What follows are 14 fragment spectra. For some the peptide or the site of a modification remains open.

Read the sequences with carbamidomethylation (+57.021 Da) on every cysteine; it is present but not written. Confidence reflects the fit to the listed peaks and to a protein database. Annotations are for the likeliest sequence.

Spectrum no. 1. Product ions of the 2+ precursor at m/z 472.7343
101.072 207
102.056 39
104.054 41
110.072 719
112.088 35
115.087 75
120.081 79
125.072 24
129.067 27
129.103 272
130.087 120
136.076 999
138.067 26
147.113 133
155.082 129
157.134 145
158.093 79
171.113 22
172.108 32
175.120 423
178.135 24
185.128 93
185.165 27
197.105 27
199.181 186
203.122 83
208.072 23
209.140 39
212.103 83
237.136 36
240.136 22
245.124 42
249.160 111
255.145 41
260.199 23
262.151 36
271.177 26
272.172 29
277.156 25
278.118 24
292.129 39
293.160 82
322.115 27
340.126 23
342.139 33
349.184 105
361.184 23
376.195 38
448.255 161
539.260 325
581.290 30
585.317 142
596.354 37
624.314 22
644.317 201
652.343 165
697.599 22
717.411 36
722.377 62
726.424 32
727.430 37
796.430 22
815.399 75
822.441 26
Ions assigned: 175.120 = y(1) | 262.151 = y(2) | 376.195 = y(3) | 539.260 = y(4) | 652.343 = y(5) | 815.399 = y(6) | 129.067 = b(2) | 292.129 = b(3) | 158.093 = y(1)-NH3 | 245.124 = y(2)-NH3 | 101.072 = a(2) | 112.088 = imm R-NH3 | 136.076 = imm Y
Putative peptide: GAYLYNSR picked at isotope +1 (confidence 99%)
Intensity explained: 39%
Cleavages seen: 6 of 7
Protein's organism: Neurospora crassa
Stretches of unproven order: G1-A2

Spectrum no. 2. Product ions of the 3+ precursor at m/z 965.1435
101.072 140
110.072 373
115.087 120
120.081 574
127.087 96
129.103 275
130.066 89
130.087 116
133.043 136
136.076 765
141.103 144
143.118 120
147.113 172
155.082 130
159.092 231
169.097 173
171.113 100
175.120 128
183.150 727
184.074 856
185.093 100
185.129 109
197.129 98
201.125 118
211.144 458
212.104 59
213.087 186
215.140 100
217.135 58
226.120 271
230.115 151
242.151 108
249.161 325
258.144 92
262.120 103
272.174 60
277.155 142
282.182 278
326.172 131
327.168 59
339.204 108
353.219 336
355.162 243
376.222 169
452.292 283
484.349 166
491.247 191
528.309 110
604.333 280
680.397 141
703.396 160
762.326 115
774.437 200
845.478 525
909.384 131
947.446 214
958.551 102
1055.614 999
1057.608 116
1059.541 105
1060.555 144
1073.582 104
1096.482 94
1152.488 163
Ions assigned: 147.113 = y(1) | 376.222 = y(3) | 491.247 = y(4) | 604.333 = y(5) | 703.396 = y(6) | 774.437 = y(7) | 845.478 = y(8) | 958.551 = y(9) | 1055.614 = y(10) | 528.309 = y(10) 2+ | 277.155 = b(2) | 762.326 = b(6) | 909.384 = b(7) | 1152.488 = b(9) | 129.103 = y(1)-H2O | 130.087 = y(1)-NH3 | 258.144 = y(2)-NH3 | 249.161 = a(2) | 127.087 = internal GP-CO | 141.103 = internal PA-CO | 143.118 = internal GI-CO | 155.082 = internal GP | 169.097 = internal PA | 171.113 = internal GI | 183.150 = internal IP-CO | 185.129 = internal IA | 211.144 = internal IP | 212.104 = internal TQ-H2O | 226.120 = internal GPA | 230.115 = internal TQ | 242.151 = internal AAV | 262.120 = internal NF | 282.182 = internal PIA | 353.219 = internal PIAA | 101.072 = imm Q | 110.072 = imm H | 120.081 = imm F | 133.043 = imm C(cam) | 136.076 = imm Y | 159.092 = imm W
Putative peptide: YLCSTHFWGPASNFGIPIAAVLDTQK (confidence 99%)
Intensity explained: 72%
Cleavages seen: 13 of 25
Protein's organism: Neurospora crassa
Termini: one end was not made by the enzyme
Stretches of unproven order: Y1-L2, C3-H6, W8-G9, P10-I16, T24-Q25

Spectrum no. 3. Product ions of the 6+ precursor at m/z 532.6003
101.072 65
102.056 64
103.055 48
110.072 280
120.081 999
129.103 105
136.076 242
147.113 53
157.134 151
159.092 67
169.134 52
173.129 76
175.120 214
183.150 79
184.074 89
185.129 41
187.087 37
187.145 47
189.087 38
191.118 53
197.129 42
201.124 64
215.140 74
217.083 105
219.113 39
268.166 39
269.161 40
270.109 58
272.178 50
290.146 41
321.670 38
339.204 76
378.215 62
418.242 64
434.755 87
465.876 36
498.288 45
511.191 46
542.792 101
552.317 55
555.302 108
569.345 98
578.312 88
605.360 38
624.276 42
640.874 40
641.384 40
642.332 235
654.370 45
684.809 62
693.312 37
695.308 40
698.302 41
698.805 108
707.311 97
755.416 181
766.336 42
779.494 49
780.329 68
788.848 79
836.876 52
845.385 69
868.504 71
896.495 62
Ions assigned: 175.120 = y(1) | 290.146 = y(2) | 418.242 = y(3) | 555.302 = y(4) | 642.332 = y(5) | 321.670 = y(5) 2+ | 755.416 = y(6) | 378.215 = y(6) 2+ | 868.504 = y(7) | 434.755 = y(7) 2+ | 542.792 = y(9) 2+ | 578.312 = y(10) 2+ | 707.311 = b(13) 2+ | 788.848 = b(14) 2+ | 845.385 = b(15) 2+ | 511.191 = b(4)-NH3 | 624.276 = b(5)-NH3 | 695.308 = b(6)-NH3 | 698.302 = b(13)-H2O 2+ | 698.805 = b(13)-NH3 2+ | 780.329 = b(14)-NH3 2+ | 836.876 = b(15)-NH3 2+ | 101.072 = a(1) | 157.134 = internal IA-CO | 169.134 = internal PV-CO | 173.129 = internal LS-CO | 185.129 = internal IA | 189.087 = internal ES-CO | 191.118 = internal FA-CO | 197.129 = internal PV | 201.124 = internal LS | 217.083 = internal ES | 219.113 = internal FA | 102.056 = imm E | 110.072 = imm H | 120.081 = imm F | 136.076 = imm Y
Putative peptide: QDFHIAGESYAGHYIPVFASEILSHKDR picked at isotope +3 (confidence 90%)
Intensity explained: 74%
Cleavages seen: 12 of 27
Protein's organism: Neurospora crassa
Stretches of unproven order: Q1-H13, P16-F18, S20-E21

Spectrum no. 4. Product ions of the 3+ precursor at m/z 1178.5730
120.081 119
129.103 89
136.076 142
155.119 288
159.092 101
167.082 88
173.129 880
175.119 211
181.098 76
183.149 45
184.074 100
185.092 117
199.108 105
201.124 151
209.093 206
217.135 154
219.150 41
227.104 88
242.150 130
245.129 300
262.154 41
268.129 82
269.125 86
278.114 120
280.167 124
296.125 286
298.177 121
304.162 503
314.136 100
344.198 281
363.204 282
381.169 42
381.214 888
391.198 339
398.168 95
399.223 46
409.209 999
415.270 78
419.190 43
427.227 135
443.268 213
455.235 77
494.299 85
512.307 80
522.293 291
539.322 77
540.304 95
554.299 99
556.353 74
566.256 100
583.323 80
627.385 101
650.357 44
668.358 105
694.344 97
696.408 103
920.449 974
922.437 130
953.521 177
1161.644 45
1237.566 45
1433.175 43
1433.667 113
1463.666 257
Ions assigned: 175.119 = y(1) | 304.162 = y(2) | 419.190 = y(3) | 566.256 = y(4) | 694.344 = y(5) | 920.449 = y(7) | 1237.566 = y(10) | 1463.666 = y(12) | 1433.175 = y(26) 2+ | 227.104 = b(2) | 314.136 = b(3) | 427.227 = b(4) | 540.304 = b(5) | 668.358 = b(6) | 209.093 = b(2)-H2O | 296.125 = b(3)-H2O | 409.209 = b(4)-H2O | 522.293 = b(5)-H2O | 650.357 = b(6)-H2O | 199.108 = a(2) | 399.223 = a(4) | 512.307 = a(5) | 167.082 = internal PS-H2O | 173.129 = internal SI-CO | 185.092 = internal PS | 201.124 = internal SI | 217.135 = internal PF-CO | 242.150 = internal LQ | 245.129 = internal PF | 269.125 = internal PGN | 280.167 = internal PSI-H2O | 298.177 = internal PSI | 344.198 = internal PFV | 391.198 = internal KFD | 398.168 = internal PGNE | 443.268 = internal PFVV | 539.322 = internal PSILQ | 556.353 = internal PFVVL | 627.385 = internal PFVVLA | 120.081 = imm F | 136.076 = imm Y | 1433.667 = y(26) 2+ isotope
Putative peptide: EPSILQPFVVLASAYGPGNEPETTDPEKFDER picked at isotope +1 (confidence 70%); EPSILQPFVVLASAYGPGN[Deamidated]EPETTDPEKFDER (confidence 20%)
Protein's organism: Neurospora crassa

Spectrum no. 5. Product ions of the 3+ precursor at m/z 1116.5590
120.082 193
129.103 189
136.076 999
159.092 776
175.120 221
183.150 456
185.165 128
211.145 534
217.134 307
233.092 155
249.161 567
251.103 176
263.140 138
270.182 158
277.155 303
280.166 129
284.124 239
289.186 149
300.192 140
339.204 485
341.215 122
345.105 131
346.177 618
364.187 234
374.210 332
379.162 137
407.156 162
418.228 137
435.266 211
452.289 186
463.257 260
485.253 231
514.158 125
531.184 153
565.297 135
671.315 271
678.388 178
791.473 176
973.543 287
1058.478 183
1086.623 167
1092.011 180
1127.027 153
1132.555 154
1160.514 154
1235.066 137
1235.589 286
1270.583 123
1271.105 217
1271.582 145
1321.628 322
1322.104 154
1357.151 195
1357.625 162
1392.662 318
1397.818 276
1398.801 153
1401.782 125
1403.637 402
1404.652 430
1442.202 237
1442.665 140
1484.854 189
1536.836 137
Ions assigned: 289.186 = y(3) | 418.228 = y(4) | 565.297 = y(5) | 678.388 = y(6) | 1536.836 = y(14) | 277.155 = b(2) | 129.103 = y(1)-H2O | 249.161 = a(2) | 463.257 = internal IYVS | 120.082 = imm F | 136.076 = imm Y | 159.092 = imm W
Putative peptide: YLWDN[Deamidated]DLTPIYVSDNPVLNAQHVLFEAAK picked at isotope +1 (confidence 30%); YLWDNDLTPIYVSDNPVLNAQHVLFEAAK picked at isotope +2 (confidence 15%); YLWDNDLTPIYVSDN[Deamidated]PVLNAQHVLFEAAK picked at isotope +1 (confidence 15%)

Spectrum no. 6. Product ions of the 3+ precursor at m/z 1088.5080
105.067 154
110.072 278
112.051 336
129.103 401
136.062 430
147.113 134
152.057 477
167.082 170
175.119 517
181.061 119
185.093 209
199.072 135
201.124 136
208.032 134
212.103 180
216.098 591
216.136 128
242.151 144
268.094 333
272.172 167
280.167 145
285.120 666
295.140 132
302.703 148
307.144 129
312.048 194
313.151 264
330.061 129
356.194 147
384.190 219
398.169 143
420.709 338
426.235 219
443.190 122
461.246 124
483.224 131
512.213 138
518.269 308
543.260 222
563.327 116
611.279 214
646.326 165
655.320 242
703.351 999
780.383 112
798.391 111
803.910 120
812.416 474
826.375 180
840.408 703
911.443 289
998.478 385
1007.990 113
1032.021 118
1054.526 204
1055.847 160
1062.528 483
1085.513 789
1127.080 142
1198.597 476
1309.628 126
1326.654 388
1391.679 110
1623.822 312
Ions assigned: 175.119 = y(1) | 461.246 = y(4) | 518.269 = y(5) | 646.326 = y(6) | 703.351 = y(7) | 840.408 = y(8) | 420.709 = y(8) 2+ | 911.443 = y(9) | 998.478 = y(10) | 1085.513 = y(11) | 543.260 = y(11) 2+ | 1198.597 = y(12) | 1326.654 = y(13) | 1623.822 = y(16) | 812.416 = y(16) 2+ | 1062.528 = y(21) 2+ | 216.098 = b(2) | 1309.628 = y(13)-NH3 | 655.320 = y(13)-NH3 2+ | 803.910 = y(16)-NH3 2+ | 199.072 = b(2)-NH3 | 285.120 = b(3)-H3PO4 | 384.190 = b(4)-H3PO4 | 826.375 = b(9)-H3PO4 | 167.082 = internal PS-H2O | 185.093 = internal PS | 201.124 = internal SI | 212.103 = internal PN | 216.136 = internal SK | 242.151 = internal IQ | 295.140 = internal PNT-H2O | 313.151 = internal PNT | 426.235 = internal PSIQ | 110.072 = imm H
Putative peptide: SQS[Phospho]VDGGNVSKPNTSTPSIQLSSAHGQGSAQR picked at isotope +1 (confidence 65%); SQSVDGGNVS[Phospho]KPNTSTPSIQLSSAHGQGSAQR picked at isotope +1 (confidence 30%)
Protein's organism: Neurospora crassa

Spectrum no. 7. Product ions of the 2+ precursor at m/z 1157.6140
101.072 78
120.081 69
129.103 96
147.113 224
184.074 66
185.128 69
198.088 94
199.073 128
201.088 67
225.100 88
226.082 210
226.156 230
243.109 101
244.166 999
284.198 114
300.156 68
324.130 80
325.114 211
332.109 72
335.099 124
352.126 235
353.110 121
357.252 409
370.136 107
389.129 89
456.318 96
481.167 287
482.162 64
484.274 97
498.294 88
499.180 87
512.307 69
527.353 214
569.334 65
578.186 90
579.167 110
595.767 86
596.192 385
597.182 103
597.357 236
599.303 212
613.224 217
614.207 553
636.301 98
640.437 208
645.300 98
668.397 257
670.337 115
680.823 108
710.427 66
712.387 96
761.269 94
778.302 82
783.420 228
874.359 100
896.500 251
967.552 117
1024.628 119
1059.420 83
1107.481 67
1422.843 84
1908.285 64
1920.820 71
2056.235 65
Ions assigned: 147.113 = y(1) | 244.166 = y(2) | 357.252 = y(3) | 456.318 = y(4) | 527.353 = y(5) | 640.437 = y(6) | 1024.628 = y(10) | 1422.843 = y(14) | 243.109 = b(2) | 778.302 = b(7) | 129.103 = y(1)-H2O | 226.156 = y(2)-H2O | 225.100 = b(2)-H2O | 226.082 = b(2)-NH3 | 370.136 = b(4)-NH3 | 499.180 = b(5)-NH3 | 613.224 = b(6)-H2O | 614.207 = b(6)-NH3 | 761.269 = b(7)-NH3 | 874.359 = b(8)-NH3 | 1059.420 = b(10)-H2O | 101.072 = a(1) | 185.128 = internal LA | 201.088 = internal AE | 284.198 = internal LVA | 300.156 = internal LAD | 332.109 = internal SED | 389.129 = internal GSED | 120.081 = imm F
Putative peptide: QNGSEDFLADLVAEAILAVLPK picked at isotope +1 (confidence 90%)
Intensity explained: 52%
Cleavages seen: 10 of 21
Protein's organism: Neurospora crassa
Stretches of unproven order: Q1-N2, G3-F7, A9-V12, A13-I16

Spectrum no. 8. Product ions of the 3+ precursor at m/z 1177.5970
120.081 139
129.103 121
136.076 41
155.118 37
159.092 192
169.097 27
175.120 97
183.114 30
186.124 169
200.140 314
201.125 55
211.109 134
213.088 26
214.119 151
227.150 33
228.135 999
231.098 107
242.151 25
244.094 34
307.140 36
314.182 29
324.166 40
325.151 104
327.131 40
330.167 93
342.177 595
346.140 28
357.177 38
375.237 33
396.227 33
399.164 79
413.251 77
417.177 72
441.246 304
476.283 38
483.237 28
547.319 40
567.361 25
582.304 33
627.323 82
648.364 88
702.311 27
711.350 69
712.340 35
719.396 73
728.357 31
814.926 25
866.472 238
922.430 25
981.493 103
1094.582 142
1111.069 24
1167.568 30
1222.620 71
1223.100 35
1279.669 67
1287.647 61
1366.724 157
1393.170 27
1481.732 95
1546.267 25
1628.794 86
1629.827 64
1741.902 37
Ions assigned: 175.120 = y(1) | 375.237 = y(3) | 476.283 = y(4) | 547.319 = y(5) | 648.364 = y(6) | 719.396 = y(7) | 866.472 = y(8) | 981.493 = y(9) | 1094.582 = y(10) | 1366.724 = y(13) | 1481.732 = y(14) | 814.926 = y(15) 2+ | 1741.902 = y(16) | 1287.647 = y(23) 2+ | 228.135 = b(2) | 342.177 = b(3) | 441.246 = b(4) | 627.323 = b(5) | 1222.620 = y(22)-NH3 2+ | 211.109 = b(2)-NH3 | 324.166 = b(3)-H2O | 325.151 = b(3)-NH3 | 711.350 = b(6)-NH3 | 200.140 = a(2) | 314.182 = a(3) | 413.251 = a(4) | 183.114 = internal SI-H2O | 186.124 = internal GK | 201.125 = internal SI | 213.088 = internal TE-H2O | 214.119 = internal NV | 231.098 = internal TE | 242.151 = internal IQ | 244.094 = internal QD | 330.167 = internal TEV | 357.177 = internal IQD | 399.164 = internal WTE-H2O | 417.177 = internal WTE | 120.081 = imm F | 159.092 = imm W
Putative peptide: NLNVWTEVIQDTFLDLFDSGKLDFATATSIR picked at isotope +1 (confidence 98%)
Intensity explained: 85%
Cleavages seen: 18 of 30
Protein's organism: Neurospora crassa
Stretches of unproven order: N1-L2, T6-V8, I9-D15, S19-K21, S29-I30

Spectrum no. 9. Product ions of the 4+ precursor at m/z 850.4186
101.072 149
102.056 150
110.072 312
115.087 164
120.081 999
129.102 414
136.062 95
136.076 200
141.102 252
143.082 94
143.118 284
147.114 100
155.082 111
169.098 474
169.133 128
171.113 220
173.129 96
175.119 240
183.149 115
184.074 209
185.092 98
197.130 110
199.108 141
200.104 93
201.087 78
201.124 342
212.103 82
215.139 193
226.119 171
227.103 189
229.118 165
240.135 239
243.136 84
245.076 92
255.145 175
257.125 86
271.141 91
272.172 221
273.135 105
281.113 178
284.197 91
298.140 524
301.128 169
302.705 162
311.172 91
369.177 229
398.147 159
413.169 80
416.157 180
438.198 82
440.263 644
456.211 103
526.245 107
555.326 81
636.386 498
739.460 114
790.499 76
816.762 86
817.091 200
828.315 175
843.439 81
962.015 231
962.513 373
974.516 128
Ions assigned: 175.119 = y(1) | 272.172 = y(2) | 440.263 = y(4) | 636.386 = y(6) | 171.113 = b(2) | 284.197 = b(3) | 255.145 = y(2)-NH3 | 143.118 = a(2) | 298.140 = internal PAE | 369.177 = internal PAEA | 456.211 = internal PAEAS | 102.056 = imm E | 120.081 = imm F
Putative peptide: GIITDDAFDSITSLLPAEASLSSTSST[Phospho]PVPAPR picked at isotope +2 (confidence 10%); GIITDDAFDSITSLLPAEASLSSTS[Phospho]STPVPAPR picked at isotope +2 (confidence 5%); GIIT[Phospho]DDAFDSITSLLPAEASLSSTSSTPVPAPR picked at isotope +2 (confidence 5%); GIITDDAFDS[Phospho]ITSLLPAEASLSSTSSTPVPAPR picked at isotope +2 (confidence 5%)

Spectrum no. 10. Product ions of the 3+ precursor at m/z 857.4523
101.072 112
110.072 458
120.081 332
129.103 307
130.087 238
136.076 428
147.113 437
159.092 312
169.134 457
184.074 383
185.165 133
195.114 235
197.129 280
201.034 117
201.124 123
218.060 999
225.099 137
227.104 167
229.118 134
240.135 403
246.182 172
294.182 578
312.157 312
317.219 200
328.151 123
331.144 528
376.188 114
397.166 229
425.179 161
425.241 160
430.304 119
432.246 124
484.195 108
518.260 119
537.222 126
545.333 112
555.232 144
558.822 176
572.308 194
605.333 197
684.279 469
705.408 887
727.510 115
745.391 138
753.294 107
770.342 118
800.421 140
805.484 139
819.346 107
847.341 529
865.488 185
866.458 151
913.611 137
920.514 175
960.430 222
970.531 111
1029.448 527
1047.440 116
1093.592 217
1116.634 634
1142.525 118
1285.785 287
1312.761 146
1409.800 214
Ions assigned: 147.113 = y(1) | 246.182 = y(2) | 317.219 = y(3) | 432.246 = y(4) | 545.333 = y(5) | 805.484 = y(7) | 920.514 = y(8) | 1116.634 = y(10) | 558.822 = y(10) 2+ | 1312.761 = y(12) | 1409.800 = y(13) | 705.408 = y(13) 2+ | 397.166 = b(3) | 484.195 = b(4) | 555.232 = b(5) | 684.279 = b(6) | 847.341 = b(7) | 960.430 = b(8) | 129.103 = y(1)-H2O | 130.087 = y(1)-NH3 | 537.222 = b(5)-H2O | 1029.448 = b(9)-H2O | 1142.525 = b(10)-H2O | 819.346 = a(7) | 169.134 = internal PV-CO | 195.114 = internal PP | 197.129 = internal PV | 201.124 = internal IS | 225.099 = internal HS | 229.118 = internal DL | 294.182 = internal PPV | 312.157 = internal PVD | 376.188 = internal DLF | 425.179 = internal HSAE | 425.241 = internal PVDL | 572.308 = internal PVDLF | 605.333 = internal PPVPVD | 101.072 = imm Q | 110.072 = imm H | 120.081 = imm F | 136.076 = imm Y
Putative peptide: MQHSAEYISIPPVPVDLFIDAVK picked at isotope +1 (confidence 99%)
Intensity explained: 68%
Cleavages seen: 16 of 22
Protein's organism: Neurospora crassa
Stretches of unproven order: M1-H3, S9-I10, P12-V13, P14-V15, L17-F18

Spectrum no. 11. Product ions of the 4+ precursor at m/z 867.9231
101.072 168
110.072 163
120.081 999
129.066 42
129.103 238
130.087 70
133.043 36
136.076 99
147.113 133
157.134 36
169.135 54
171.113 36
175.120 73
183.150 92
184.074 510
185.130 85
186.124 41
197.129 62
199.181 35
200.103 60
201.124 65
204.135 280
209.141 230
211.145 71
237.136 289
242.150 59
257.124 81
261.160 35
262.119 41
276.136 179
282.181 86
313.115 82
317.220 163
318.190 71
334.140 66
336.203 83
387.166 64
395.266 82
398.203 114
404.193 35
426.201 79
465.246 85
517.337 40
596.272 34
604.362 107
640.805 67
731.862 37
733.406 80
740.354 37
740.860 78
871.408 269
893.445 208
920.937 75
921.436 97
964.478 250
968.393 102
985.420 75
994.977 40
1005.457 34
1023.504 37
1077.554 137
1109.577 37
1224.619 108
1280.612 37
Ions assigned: 147.113 = y(1) | 204.135 = y(2) | 317.220 = y(3) | 517.337 = y(5) | 604.362 = y(6) | 733.406 = y(7) | 893.445 = y(8) | 964.478 = y(9) | 1077.554 = y(10) | 1224.619 = y(11) | 994.977 = y(17) 2+ | 237.136 = b(2) | 336.203 = b(3) | 465.246 = b(4) | 968.393 = b(9) | 1280.612 = b(12) | 640.805 = b(12) 2+ | 740.354 = b(14) 2+ | 871.408 = b(16) 2+ | 920.937 = b(17) 2+ | 129.103 = y(1)-H2O | 130.087 = y(1)-NH3 | 186.124 = y(2)-H2O | 731.862 = y(13)-H2O 2+ | 318.190 = b(3)-H2O | 209.141 = a(2) | 157.134 = internal IA-CO | 171.113 = internal LG | 185.130 = internal IA | 200.103 = internal AQ | 201.124 = internal SL | 257.124 = internal QQ | 261.160 = internal FL | 276.136 = internal FQ | 334.140 = internal AFD | 404.193 = internal FQQ | 101.072 = imm Q | 110.072 = imm H | 120.081 = imm F | 133.043 = imm C(cam) | 740.860 = b(14) 2+ isotope | 921.436 = b(17) 2+ isotope
Putative peptide: HVVESGDDEKIAQAFDVFQQFLACESSLLGK picked at isotope +1 (confidence 85%); HVVESGDDEKIAQAFDVFQ[Deamidated]QFLACESSLLGK (confidence 5%); HVVESGDDEKIAQAFDVFQQ[Deamidated]FLACESSLLGK (confidence 5%)
Intensity explained: 75%
Cleavages seen: 18 of 30
Protein's organism: Neurospora crassa
Stretches of unproven order: H1-V2, S5-E9, K10-A12, Q13-A14, F15-D16, F18-Q20, S27-L28

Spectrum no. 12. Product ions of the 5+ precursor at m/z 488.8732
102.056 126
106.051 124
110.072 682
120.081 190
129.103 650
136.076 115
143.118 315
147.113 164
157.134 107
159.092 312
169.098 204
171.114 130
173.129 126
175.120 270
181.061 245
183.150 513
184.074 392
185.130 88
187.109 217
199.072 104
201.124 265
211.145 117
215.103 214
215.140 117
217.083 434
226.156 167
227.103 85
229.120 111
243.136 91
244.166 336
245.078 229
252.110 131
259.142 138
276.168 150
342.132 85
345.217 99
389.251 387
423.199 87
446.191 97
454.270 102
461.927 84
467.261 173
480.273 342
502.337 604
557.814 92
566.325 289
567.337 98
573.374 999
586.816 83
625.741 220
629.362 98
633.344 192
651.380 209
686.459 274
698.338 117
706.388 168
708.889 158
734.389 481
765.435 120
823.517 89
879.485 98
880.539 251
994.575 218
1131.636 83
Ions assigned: 175.120 = y(1) | 276.168 = y(2) | 389.251 = y(3) | 502.337 = y(4) | 573.374 = y(5) | 686.459 = y(6) | 823.517 = y(7) | 880.539 = y(8) | 994.575 = y(9) | 1131.636 = y(10) | 566.325 = y(10) 2+ | 651.380 = y(12) 2+ | 708.889 = y(13) 2+ | 765.435 = y(14) 2+ | 879.485 = y(16) 2+ | 629.362 = y(17) 3+ | 215.103 = b(2) | 259.142 = y(2)-NH3 | 557.814 = y(10)-NH3 2+ | 187.109 = a(2) | 143.118 = internal GI-CO | 157.134 = internal IA-CO | 171.114 = internal GI | 183.150 = internal PI-CO | 185.130 = internal IA | 201.124 = internal DI-CO | 211.145 = internal PI | 215.140 = internal LT | 217.083 = internal DE-CO | 227.103 = internal EP | 229.120 = internal DI | 245.078 = internal DE | 252.110 = internal HN | 342.132 = internal DEP | 423.199 = internal DGIH | 446.191 = internal HNGH | 454.270 = internal PIKD | 102.056 = imm E | 110.072 = imm H
Putative peptide: VDEPIKDILDGIHNGHIALLTR picked at isotope +1 (confidence 99%)
Intensity explained: 62%
Cleavages seen: 16 of 21
Protein's organism: Neurospora crassa
Stretches of unproven order: V1-D2, E3-I5, D7-I8, G11-I12

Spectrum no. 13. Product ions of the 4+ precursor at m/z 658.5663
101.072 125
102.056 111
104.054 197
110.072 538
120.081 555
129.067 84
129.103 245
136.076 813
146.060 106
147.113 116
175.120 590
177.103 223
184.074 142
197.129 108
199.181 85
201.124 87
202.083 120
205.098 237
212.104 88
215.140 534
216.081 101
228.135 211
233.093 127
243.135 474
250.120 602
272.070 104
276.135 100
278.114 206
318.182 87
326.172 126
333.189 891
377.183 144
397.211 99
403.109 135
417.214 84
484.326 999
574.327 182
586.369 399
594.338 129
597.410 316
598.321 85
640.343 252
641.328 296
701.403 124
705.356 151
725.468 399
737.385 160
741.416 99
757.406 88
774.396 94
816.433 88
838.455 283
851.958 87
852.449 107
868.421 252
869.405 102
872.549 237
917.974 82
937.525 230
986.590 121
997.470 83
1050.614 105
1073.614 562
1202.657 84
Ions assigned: 175.120 = y(1) | 586.369 = y(5) | 701.403 = y(6) | 838.455 = y(7) | 937.525 = y(8) | 1050.614 = y(9) | 594.338 = y(10) 2+ | 816.433 = y(14) 2+ | 851.958 = y(15) 2+ | 278.114 = b(2) | 377.183 = b(3) | 757.406 = y(13)-NH3 2+ | 250.120 = a(2) | 101.072 = imm Q | 104.054 = imm M | 110.072 = imm H | 136.076 = imm Y
Putative peptide: NYVQCMMATQTNHLVHDGLLQR picked at isotope +2 (confidence 85%); NYVQCMMATQTN[Deamidated]HLVHDGLLQR picked at isotope +1 (confidence 5%)
Intensity explained: 32%
Cleavages seen: 11 of 21
Protein's organism: Neurospora crassa
Stretches of unproven order: N1-Y2, Q4-M7, T9-N12, G18-Q21

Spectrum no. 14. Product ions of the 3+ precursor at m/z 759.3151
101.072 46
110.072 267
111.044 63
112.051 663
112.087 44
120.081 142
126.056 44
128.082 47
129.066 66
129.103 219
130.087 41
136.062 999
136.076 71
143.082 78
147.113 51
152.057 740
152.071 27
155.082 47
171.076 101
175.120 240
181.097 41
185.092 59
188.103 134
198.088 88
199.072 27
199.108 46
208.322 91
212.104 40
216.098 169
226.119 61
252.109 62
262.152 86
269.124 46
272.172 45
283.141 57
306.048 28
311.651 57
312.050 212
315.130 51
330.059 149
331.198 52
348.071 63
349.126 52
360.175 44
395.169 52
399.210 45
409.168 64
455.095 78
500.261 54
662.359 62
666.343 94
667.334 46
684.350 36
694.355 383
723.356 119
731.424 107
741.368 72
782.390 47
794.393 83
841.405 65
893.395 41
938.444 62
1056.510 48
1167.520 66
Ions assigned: 175.120 = y(1) | 262.152 = y(2) | 399.210 = y(3) | 500.261 = y(4) | 216.098 = b(2) | 666.343 = y(6)-H3PO4 | 723.356 = y(7)-H3PO4 | 794.393 = y(8)-H3PO4 | 938.444 = y(10)-H3PO4 | 1167.520 = y(12)-H3PO4 | 198.088 = b(2)-H2O | 199.072 = b(2)-NH3 | 188.103 = a(2) | 226.119 = internal AGP | 101.072 = imm Q | 110.072 = imm H | 112.087 = imm R-NH3 | 120.081 = imm F
Putative peptide: NTTDQGM[Oxidation]FVNDGSAGPS[Phospho]THSR picked at isotope +1 (confidence 65%); NTTDQGM[Oxidation]FVNDGS[Phospho]AGPSTHSR picked at isotope +1 (confidence 15%)

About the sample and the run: The sample under study is from Neurospora crassa. Digestion of the proteins employed trypsin. The mass spectrometer used for acquisition was Q Exactive.